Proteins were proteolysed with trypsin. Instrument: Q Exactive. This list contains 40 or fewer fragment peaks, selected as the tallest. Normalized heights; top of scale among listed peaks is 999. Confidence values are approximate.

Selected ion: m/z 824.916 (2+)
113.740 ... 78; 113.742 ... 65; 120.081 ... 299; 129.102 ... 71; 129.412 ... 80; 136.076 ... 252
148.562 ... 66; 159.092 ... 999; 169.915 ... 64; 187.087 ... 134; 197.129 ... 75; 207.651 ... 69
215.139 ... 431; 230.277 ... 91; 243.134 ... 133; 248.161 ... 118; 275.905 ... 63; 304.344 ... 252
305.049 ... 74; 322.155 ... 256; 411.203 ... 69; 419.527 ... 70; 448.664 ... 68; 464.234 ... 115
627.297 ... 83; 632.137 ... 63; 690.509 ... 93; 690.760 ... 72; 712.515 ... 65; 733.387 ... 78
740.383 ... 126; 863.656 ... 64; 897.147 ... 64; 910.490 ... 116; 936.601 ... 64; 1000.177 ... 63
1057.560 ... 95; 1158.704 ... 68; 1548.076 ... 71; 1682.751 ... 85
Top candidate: EIWYFGLLYTDTK
ID confidence: high, 99%
Explained intensity: 55%; Stretches of unproven order: E1-I2, W3-Y4, G6-L7, T10-D11, T12-K13
Assigned peaks: immonium W (159.092) | a2 (215.139) | immonium F (120.081) | immonium Y (136.076) | b2 (243.134) | y6 (740.383) | y2 (248.161) | y8 (910.490) | y4 (464.234) | y9 (1057.560) | y5 (627.297) | y1-H2O (129.102) | b3-H2O (411.203)